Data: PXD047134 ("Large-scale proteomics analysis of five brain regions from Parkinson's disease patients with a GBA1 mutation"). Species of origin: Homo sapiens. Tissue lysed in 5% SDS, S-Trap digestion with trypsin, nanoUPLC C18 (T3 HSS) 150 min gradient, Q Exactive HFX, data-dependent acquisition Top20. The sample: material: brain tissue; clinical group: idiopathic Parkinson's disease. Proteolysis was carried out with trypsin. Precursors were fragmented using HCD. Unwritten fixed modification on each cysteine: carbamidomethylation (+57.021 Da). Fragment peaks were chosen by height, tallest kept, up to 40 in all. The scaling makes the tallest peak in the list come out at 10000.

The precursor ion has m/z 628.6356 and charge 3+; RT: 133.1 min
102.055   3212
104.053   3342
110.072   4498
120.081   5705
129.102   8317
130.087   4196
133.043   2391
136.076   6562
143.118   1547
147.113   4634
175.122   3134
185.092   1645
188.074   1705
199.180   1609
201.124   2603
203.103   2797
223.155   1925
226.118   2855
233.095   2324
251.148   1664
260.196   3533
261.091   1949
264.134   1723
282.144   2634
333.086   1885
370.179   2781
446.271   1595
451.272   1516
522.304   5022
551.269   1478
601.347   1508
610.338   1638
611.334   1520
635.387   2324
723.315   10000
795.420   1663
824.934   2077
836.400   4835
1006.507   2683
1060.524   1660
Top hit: TTGYPQTEGLLGDCMLK - 0.90
Modified residues: only the fixed ones
Taxon: Homo sapiens
Precursor neutral mass: 1882.885 Da
Order not shown by the fragments: G3-E8, G9-L10, G12-D13, C14-M15
Explained peaks: 102.055 immonium E, 104.053 immonium M, 129.102 y1-H2O, 130.087 y1-NH3, 133.043 immonium C(cam), 136.076 immonium Y, 147.113 y1, 185.092 b2-H2O, 203.103 b2, 260.196 y2, 333.086 internal GDC, 551.269 y4, 723.315 y6, 836.400 y7, 1006.507 y9